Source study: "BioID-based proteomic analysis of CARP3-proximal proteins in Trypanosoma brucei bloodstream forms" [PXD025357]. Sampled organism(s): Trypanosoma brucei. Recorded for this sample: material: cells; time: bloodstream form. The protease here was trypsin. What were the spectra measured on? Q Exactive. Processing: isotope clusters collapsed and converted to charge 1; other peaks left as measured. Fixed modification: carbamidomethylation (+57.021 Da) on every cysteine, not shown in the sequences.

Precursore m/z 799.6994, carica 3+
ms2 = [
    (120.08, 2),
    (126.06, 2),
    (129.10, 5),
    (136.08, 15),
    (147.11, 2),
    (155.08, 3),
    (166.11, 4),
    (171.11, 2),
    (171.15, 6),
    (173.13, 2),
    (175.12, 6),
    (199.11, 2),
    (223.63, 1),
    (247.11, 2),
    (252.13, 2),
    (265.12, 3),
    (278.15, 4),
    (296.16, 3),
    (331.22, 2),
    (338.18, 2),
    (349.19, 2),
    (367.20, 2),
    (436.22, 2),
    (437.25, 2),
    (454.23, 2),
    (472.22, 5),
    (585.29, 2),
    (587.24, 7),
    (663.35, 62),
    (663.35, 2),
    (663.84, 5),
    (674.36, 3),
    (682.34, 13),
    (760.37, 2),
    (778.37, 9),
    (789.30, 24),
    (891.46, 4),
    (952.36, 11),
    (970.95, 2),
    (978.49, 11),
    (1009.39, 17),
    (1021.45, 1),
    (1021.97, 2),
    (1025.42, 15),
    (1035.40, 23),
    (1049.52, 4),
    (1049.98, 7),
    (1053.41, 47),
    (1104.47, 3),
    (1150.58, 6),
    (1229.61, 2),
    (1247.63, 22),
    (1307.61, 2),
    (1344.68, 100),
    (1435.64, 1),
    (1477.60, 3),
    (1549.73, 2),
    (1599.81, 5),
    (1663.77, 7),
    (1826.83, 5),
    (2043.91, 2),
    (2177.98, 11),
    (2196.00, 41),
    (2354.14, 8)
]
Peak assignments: y1+ +R 175.12, y2+ +Y 338.18, y3+ +V 437.25, y5+ +PE 663.35, y6+ +D 778.37, y7+ +L 891.46, y8+ +S 978.49, y9+ +A 1049.52, y10+ +T 1150.58, y11+ +P 1247.63, y12+ +P 1344.68, b4+ 472.22, b5+ +D 587.24, b7+ +SD 789.30, b8+ +Y 952.36, b9+ +T 1053.41, y6-H2O+ 760.37, y12-H2O++ 663.84, b9-H2O+ 1035.40, b19-H2O++ 1021.45, a9+ 1025.42, int. TP-CO 171.11, int. TP 199.11, int. YT-H2O 247.11, int. YT 265.12, int. TPP-H2O 278.15, int. TPP 296.16, int. PPTA 367.20, int. PPTAS 454.23, int. PTASLD 585.29, imm(Y) 136.08
Best hit: RAEDDSDYTPPTASLDPEVYR
Probability: 0.99
Modified residues: none
Elemental formula: C102H153N27O40
Calculated mass: 2396.0768 Da
Precursor error: -0.2 ppm
Share of listed intensity explained: 70%